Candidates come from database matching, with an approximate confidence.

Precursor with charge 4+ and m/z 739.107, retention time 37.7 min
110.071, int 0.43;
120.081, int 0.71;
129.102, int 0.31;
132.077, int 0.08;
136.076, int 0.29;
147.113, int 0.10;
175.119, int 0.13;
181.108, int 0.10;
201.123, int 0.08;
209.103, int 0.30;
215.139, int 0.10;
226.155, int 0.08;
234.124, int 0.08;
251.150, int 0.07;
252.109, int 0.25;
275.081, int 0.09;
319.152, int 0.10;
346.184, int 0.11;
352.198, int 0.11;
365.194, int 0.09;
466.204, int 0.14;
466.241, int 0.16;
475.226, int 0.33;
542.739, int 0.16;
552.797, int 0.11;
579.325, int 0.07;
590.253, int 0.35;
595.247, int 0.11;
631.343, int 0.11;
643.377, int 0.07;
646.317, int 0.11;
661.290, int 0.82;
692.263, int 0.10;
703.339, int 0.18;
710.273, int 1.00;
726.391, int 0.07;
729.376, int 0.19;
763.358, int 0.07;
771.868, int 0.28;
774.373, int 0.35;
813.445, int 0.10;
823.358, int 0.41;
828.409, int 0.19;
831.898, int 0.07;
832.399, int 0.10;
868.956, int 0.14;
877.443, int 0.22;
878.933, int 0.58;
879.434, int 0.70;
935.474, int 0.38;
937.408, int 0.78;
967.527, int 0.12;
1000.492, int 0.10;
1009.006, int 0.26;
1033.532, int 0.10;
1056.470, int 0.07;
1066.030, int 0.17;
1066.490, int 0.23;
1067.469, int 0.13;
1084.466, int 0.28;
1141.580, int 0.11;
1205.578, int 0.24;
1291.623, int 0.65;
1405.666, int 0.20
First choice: HAQEEDINFLTLHNPKEYIADENGR
Assignment confidence: 50%
Not ruled out: HAQEEDINFLTLHNPKEYLADENGR (confidence 50%)
Mass alone cannot separate the I and L versions.
Peak labels (top candidate): [(175.119, "y1 +R"), (346.184, "y3 +NG"), (475.226, "y4 +E"), (590.253, "y5 +D"), (661.290, "y6 +A"), (774.373, "y7 +I"), (1291.623, "y11"), (646.317, "y11(2+)"), (1405.666, "y12 +N"), (703.339, "y12(2+)"), (771.868, "y13(2+) +H"), (828.409, "y14(2+) +L"), (878.933, "y15(2+) +T"), (935.474, "y16(2+) +L"), (1066.030, "y18(2+) +NF"), (209.103, "b2 +HA"), (466.204, "b4 +QE"), (595.247, "b5 +E"), (710.273, "b6 +D"), (823.358, "b7 +I"), (937.408, "b8 +N"), (1084.466, "b9 +F"), (542.739, "b9(2+)"), (831.898, "b14(2+)"), (763.358, "y13-NH3(2+)"), (319.152, "b3-H2O"), (692.263, "b6-H2O"), (181.108, "a2"), (1056.470, "a9"), (215.139, "int. LT"), (226.155, "int. PK"), (251.150, "int. LH"), (252.109, "int. HN"), (352.198, "int. TLH"), (365.194, "int. LHN"), (466.241, "int. TLHN"), (631.343, "int. PKEYI"), (110.071, "imm(H)"), (120.081, "imm(F)"), (136.076, "imm(Y)"), (832.399, "b14(2+)+i"), (879.434, "y15(2+)+i")]

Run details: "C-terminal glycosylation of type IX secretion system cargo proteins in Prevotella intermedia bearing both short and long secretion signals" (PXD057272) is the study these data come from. Organism of origin: Prevotella intermedia ATCC 25611 = DSM 20706. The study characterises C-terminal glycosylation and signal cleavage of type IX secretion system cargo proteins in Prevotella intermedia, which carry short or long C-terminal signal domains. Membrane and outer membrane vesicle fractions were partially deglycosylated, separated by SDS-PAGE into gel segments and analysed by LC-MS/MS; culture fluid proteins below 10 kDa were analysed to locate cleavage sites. Recorded for this sample: strain: ATCC 25611; medium: brain-heart infusion and tryptic soy broth with hemin, vitamin K and cysteine; time: 24 h growth. Enzyme: trypsin. Acquisition was done on Orbitrap Fusion Lumos.